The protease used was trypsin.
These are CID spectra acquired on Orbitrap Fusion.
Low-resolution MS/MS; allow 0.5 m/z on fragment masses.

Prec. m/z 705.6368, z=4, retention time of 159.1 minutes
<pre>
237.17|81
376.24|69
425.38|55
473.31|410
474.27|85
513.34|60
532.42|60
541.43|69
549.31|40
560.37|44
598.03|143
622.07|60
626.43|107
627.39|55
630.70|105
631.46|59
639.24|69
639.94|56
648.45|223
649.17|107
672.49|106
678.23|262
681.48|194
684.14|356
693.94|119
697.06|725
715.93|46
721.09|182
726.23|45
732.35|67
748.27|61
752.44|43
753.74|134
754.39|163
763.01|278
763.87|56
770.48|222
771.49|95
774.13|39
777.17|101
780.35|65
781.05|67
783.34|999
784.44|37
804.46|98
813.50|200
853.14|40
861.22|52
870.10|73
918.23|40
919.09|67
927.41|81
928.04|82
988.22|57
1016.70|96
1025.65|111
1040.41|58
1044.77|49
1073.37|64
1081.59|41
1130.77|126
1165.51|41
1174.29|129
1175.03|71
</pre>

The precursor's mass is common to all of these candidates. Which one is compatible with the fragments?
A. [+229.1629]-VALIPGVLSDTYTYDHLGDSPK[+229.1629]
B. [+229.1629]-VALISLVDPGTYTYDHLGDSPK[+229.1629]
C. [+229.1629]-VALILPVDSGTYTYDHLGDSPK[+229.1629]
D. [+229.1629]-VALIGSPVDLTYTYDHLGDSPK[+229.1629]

[+229.1629]-VALIGSPVDLTYTYDHLGDSPK[+229.1629], option D. b and y ions matched in the spectrum: 18 for A, 18 for B, 18 for C and 23 for D.

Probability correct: 99%
What each peak is: {"237.17": "y2++", "376.24": "y1", "473.31": "y2", "474.27": "y2 isotope", "513.34": "b3", "549.31": "y8++", "560.37": "y3", "598.03": "b10++", "626.43": "b4", "627.39": "b4 isotope", "648.45": "b11++", "681.48": "y10++", "684.14": "y16+++", "721.09": "b12-H2O++", "732.35": "y5", "752.44": "b6-H2O", "763.01": "y11++", "770.48": "b6", "771.49": "b6 isotope", "804.46": "y12-H2O++", "813.50": "y12++", "853.14": "b14-H2O++", "870.10": "y13++", "927.41": "y14++", "988.22": "b16++", "1016.70": "y16-H2O++", "1025.65": "y16++", "1044.77": "b17++", "1081.59": "b9", "1130.77": "b19++", "1174.29": "b20++"}